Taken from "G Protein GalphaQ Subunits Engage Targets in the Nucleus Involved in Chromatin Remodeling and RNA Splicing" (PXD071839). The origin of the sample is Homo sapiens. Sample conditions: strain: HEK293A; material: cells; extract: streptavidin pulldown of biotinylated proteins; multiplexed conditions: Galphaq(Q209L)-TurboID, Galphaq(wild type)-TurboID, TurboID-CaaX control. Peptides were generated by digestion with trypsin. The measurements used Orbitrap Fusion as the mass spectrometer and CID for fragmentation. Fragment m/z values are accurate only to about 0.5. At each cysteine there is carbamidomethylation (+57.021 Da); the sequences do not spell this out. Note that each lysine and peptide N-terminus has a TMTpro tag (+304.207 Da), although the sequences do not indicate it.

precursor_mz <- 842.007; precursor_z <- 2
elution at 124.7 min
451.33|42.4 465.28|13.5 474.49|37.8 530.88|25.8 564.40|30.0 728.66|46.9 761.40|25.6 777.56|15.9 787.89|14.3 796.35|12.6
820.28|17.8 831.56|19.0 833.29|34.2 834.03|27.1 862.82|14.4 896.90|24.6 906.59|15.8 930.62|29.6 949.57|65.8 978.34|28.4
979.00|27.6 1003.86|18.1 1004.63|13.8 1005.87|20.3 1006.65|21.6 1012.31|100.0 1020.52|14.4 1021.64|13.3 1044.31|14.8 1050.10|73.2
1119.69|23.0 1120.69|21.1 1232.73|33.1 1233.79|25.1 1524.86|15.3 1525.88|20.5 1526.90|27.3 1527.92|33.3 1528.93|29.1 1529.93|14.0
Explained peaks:
y1 +K 451.33
y2 +I 564.40
y4 +NV 777.56
b1 +C 465.28
b6 906.59
b7 +N 1020.52
b8 +V 1119.69
b9 +I 1232.73
prec-H2O++ 833.29
b9 13C 1233.79
ID: CLGSALNVIK
Estimated confidence: 99%
Other possibilities: n/a
Mods: only the fixed ones
Elemental formula: C62[13C]14H133N15[15N]4O20S
Theoretical neutral mass: 1682.0046 Da
Intensity explained: 22%
Cleavages seen: 5 of 9
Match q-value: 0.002
Source protein: Synergin gamma (SYNRG, Q9UMZ2)
Position in protein: 1134-1143
Taxon: Homo sapiens
Neutral mass: 1681.999 Da
Residues the ladder does not order: L2-L6